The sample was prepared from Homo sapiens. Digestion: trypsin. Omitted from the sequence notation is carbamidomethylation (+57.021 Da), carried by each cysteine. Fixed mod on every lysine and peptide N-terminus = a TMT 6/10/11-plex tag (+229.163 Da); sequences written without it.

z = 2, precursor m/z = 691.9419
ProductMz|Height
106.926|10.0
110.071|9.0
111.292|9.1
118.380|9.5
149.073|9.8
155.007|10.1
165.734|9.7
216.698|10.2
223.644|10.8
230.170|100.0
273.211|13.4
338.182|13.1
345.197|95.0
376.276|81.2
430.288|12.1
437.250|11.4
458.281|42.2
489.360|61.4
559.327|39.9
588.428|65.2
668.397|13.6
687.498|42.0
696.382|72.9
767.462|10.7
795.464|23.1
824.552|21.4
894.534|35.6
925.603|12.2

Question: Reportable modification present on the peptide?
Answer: Negative.

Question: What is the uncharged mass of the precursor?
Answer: It is 1381.869 Da, since (m/z − 1.00728) × 2 gives that value.

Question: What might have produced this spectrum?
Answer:
- DITHVVLK: 0.99

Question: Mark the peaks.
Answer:
376.276: y1 +K
489.360: y2 +L
588.428: y3 +V
687.498: y4 +V
824.552: y5 +H
925.603: y6 +T
345.197: b1 +D
458.281: b2 +I
559.327: b3 +T
696.382: b4 +H
795.464: b5 +V
894.534: b6 +V
430.288: a2
668.397: a4
767.462: a5
338.182: int(THV)
437.250: int(THVV)
110.071: imm(H)
230.170: cleaved tag

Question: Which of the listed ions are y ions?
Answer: y1, y2, y3, y4, y5 and y6.

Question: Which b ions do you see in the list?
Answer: b1, b2, b3, b4, b5 and b6.